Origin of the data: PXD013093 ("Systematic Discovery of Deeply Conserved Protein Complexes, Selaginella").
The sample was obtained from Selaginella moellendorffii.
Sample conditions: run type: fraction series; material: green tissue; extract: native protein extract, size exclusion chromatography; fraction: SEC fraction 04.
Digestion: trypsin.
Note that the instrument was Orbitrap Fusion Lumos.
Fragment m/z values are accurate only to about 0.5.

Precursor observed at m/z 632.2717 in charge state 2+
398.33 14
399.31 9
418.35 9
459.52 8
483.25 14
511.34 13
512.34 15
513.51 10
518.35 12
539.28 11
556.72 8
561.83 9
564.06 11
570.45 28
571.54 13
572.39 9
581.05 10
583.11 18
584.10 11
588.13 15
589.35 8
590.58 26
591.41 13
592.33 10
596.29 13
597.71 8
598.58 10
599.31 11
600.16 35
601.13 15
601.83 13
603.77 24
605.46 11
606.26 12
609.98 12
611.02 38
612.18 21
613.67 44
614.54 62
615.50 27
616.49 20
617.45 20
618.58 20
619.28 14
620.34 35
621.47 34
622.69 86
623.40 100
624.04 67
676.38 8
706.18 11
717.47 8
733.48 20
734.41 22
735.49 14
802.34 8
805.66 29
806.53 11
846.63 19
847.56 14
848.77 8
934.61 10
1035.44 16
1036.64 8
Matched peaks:
* 418.35 = y3 +DQR
* 676.38 = y5 +EE
* 934.61 = y7 +EE
* 1035.44 = y8 +T
* 717.47 = b6
* 570.45 = b5-H2O
* 623.40 = precursor-H2O^2
* 571.54 = b5-H2O isotope
* 1036.64 = y8 isotope
Proposed peptide: DLTEEEEDQR
ID confidence: firm, 98%
Modified residues: none; Monoisotopic mass: 1262.5263 Da; Precursor mass error: +2.1 ppm; Matched intensity: 16%; Cleavages seen: 5 of 9; Measured neutral mass: 1262.529 Da; Stretches of unproven order: D1-L2, D8-R10